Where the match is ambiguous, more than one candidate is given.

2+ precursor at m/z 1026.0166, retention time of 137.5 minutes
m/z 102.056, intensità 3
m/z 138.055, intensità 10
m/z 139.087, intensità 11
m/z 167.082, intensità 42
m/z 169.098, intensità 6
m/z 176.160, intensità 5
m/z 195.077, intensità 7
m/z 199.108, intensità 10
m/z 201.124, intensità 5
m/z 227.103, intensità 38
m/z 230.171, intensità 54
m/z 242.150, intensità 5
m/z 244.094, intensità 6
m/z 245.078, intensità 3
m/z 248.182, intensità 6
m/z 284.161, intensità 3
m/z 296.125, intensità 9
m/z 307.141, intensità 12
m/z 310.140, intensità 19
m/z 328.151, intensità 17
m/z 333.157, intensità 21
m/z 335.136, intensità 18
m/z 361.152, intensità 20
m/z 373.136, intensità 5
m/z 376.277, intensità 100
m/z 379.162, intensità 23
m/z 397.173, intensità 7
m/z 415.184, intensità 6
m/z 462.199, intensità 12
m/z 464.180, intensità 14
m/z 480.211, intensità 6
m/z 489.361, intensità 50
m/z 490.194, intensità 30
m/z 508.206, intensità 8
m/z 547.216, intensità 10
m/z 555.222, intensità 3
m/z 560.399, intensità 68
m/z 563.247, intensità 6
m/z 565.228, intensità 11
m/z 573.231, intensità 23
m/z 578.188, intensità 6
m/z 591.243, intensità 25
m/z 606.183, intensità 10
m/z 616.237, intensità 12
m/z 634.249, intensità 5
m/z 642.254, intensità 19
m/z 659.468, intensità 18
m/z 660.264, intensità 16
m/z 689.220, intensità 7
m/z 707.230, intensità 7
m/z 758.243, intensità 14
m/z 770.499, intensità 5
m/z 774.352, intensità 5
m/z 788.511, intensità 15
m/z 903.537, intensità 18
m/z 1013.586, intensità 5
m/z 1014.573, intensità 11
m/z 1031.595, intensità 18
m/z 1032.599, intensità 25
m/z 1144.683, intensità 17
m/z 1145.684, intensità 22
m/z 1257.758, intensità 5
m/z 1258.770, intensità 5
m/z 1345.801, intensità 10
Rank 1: [+229.1629]-SGDLMEGELYS[+79.9663]ALK[+229.1629] - 35%; alternatively [+229.1629]-S[+79.9663]GDLMEGELYSALK[+229.1629] - 20%; alternatively none of these - 45%
Observed mass: 2050.019 Da
Identified fragments for the first candidate: 102.056 [E immonium]; 230.171 [tag ion]; 376.277 [y1+]; 489.361 [y2+]; 560.399 [y3+]

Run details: The material is from Mus musculus. Experimental condition: method: TMT labelled, phosphopeptide enrichment, LC-MS/MS. enzyme=trypsin. For these spectra the fragmentation method was HCD.